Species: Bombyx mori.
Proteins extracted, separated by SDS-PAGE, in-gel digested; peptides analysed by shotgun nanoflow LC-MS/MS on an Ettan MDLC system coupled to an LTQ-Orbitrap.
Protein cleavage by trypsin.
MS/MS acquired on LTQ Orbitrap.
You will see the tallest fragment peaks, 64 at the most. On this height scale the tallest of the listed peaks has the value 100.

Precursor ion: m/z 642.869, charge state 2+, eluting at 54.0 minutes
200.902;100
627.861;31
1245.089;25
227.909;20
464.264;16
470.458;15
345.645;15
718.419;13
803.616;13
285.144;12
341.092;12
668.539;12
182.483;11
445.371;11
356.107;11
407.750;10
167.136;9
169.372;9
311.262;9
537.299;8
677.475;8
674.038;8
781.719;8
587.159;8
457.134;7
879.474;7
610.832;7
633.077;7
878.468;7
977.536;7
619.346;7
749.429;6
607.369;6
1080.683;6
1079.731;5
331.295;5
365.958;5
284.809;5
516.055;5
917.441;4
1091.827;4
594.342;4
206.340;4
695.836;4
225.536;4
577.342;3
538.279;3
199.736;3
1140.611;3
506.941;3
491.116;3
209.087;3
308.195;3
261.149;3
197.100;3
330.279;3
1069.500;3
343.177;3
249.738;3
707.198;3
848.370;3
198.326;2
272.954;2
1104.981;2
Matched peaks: 577.34: y5, 749.43: y7 +TA, 878.47: y8 +E, 977.54: y9 +V, 594.34: y11++ +PL, 308.20: b3 +PPL, 537.30: y10-NH3++, 619.35: b6-H2O, 879.47: y8 isotope
First choice: PPLVETAAAIFR
Confidence: 0.80
Next best: another sequence or form (0.20)
Neutral mass: 1283.723 Da